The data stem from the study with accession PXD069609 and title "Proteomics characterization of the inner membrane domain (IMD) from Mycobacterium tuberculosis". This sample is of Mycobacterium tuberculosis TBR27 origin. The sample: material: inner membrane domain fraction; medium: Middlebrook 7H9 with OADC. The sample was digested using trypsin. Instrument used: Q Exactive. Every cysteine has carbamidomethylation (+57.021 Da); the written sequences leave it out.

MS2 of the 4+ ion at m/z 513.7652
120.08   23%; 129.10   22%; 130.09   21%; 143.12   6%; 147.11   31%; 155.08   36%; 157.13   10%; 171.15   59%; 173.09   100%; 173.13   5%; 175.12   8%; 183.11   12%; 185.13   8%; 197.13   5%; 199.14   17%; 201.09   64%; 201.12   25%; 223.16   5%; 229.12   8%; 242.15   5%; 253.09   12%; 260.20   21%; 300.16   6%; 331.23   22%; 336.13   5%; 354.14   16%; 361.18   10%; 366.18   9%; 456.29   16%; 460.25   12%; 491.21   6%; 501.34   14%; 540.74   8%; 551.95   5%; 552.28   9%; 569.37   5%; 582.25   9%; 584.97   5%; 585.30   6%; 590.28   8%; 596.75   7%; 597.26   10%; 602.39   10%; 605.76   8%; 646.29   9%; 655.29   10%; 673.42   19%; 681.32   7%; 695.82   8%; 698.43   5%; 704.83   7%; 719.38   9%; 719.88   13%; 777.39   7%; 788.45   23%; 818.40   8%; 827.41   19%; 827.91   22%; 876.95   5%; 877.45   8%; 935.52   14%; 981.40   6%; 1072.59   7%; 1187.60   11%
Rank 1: AEVVTDHIDHFDATGIALK 99%
Modified residues: none
Formula: C91H142N24O30
Calculated monoisotopic mass: 2051.0324 Da
Mass error: -0.3 ppm
Share of listed intensity explained: 76%
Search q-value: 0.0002
Measured neutral mass: 2051.032 Da
Order not shown by the fragments: A1-E2, T5-D6, H7-I8, G15-I16
Marked peaks: 147.11 (y1), 260.20 (y2), 331.23 (y3), 501.34 (y5), 602.39 (y6), 673.42 (y7), 788.45 (y8), 935.52 (y9), 1072.59 (y10), 1187.60 (y11), 719.38 (y13++), 827.41 (y15++), 551.95 (y15+++), 876.95 (y16++), 584.97 (y16+++), 201.09 (b2), 300.16 (b3), 129.10 (y1-H2O), 130.09 (y1-NH3), 585.30 (y11-H2O++), 173.09 (a2), 157.13 (internal IA-CO), 171.15 (internal VV-CO), 173.13 (internal VT-CO), 183.11 (internal VT-H2O), 185.13 (internal IA), 199.14 (internal VV), 201.12 (internal VT), 229.12 (internal EV), 242.15 (internal GIA), 253.09 (internal DH), 336.13 (internal TDH-H2O), 354.14 (internal TDH), 366.18 (internal DHI), 120.08 (imm(F)), 552.28 (y15+++ iso1), 719.88 (y13++ iso1), 827.91 (y15++ iso1), 877.45 (y16++ iso1)